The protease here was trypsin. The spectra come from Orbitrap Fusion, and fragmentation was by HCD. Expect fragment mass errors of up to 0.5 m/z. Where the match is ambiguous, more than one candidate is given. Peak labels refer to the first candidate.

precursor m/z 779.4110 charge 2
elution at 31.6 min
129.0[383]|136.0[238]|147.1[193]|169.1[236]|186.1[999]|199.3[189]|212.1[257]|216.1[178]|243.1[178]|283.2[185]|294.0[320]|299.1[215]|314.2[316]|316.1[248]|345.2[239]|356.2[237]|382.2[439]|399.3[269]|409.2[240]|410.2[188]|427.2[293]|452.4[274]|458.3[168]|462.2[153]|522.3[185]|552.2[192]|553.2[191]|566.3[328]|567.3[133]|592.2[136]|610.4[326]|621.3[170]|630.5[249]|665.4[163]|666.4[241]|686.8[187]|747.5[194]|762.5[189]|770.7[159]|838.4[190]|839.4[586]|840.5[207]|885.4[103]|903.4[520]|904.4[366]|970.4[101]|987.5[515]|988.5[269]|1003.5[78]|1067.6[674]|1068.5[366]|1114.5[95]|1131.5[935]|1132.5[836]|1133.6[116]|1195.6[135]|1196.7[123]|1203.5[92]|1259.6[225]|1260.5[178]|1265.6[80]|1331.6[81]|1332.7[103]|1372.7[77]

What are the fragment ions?
147.1: y1 +K, 294.0: y2 +M(ox), 522.3: y4 +ID, 621.3: y5 +V, 903.4: y8 +PGK, 452.4: y8++, 1131.5: y10 +PM, 566.3: y10++, 1259.6: y12 +GA, 630.5: y12++, 1372.7: y13 +I, 686.8: y13++, 186.1: b2 +GQ, 299.1: b3 +I, 356.2: b4 +G, 427.2: b5 +A, 129.0: y1-H2O, 885.4: y8-H2O, 1114.5: y10-NH3, 169.1: b2-NH3, 399.3: a5, 409.2: y3 or b5-H2O, 770.7: p-H2O++, 904.4: y8 isotope, 1132.5: y10 isotope, 1260.5: y12 isotope

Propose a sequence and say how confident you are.
GQIGAPMPGKVIDM(ox)K
Confidence: 99%
Alternative assignments: none

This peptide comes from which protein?
Pyruvate carboxylase (LOC108715122, A0A1L8GCZ4), residues 1109 to 1123.

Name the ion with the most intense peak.
For m/z 186.1, the assignment is b2: the first 2 residues (GQ), charge 1+.